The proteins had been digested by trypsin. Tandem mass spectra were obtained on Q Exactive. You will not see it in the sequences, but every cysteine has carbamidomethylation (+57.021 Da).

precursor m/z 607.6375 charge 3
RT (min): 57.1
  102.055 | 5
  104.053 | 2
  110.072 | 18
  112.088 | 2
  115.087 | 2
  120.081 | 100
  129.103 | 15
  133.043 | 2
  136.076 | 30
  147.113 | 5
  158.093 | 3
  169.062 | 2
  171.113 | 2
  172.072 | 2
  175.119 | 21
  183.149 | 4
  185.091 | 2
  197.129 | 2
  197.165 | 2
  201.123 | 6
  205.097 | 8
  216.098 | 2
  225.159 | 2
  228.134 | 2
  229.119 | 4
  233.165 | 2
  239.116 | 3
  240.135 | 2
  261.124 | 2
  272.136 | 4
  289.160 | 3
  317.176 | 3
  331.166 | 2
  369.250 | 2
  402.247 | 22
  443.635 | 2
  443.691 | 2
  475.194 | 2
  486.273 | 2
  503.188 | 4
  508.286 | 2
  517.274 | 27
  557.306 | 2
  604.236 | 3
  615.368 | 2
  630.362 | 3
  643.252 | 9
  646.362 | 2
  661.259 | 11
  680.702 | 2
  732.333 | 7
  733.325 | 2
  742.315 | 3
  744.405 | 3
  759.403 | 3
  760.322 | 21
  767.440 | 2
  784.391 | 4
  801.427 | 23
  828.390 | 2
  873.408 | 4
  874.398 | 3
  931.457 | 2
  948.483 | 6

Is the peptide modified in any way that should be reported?
No modification to report.

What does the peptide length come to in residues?
The peptide is 16 residues long.

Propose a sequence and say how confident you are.
DSYHTGVIFGNIDLNR, 99%

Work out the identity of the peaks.
120.081: immonium F, 136.076: immonium Y, 517.274: y4, 801.427: y7, 402.247: y3, 175.119: y1, 760.322: b7, 110.072: immonium H, 661.259: b6, 643.252: b6-H2O, 205.097: int(FG), 732.333: a7, 201.123: int(ID-CO), 948.483: y8, 229.119: int(ID), 873.408: b8, 503.188: b4, 784.391: y7-NH3, 272.136: y2-NH3, 239.116: int(HT), 742.315: b7-H2O, 630.362: y5, 289.160: y2, 158.093: y1-NH3, 744.405: y6, 604.236: b5, 931.457: y8-NH3, 475.194: a4, 228.134: int(NI), 112.088: immonium R-NH3, 172.072: int(GN)

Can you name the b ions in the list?
b4, b5, b6, b7 and b8.

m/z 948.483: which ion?
m/z 948.483 represents y8, namely the last 8 residues (FGNIDLNR), charge 1+.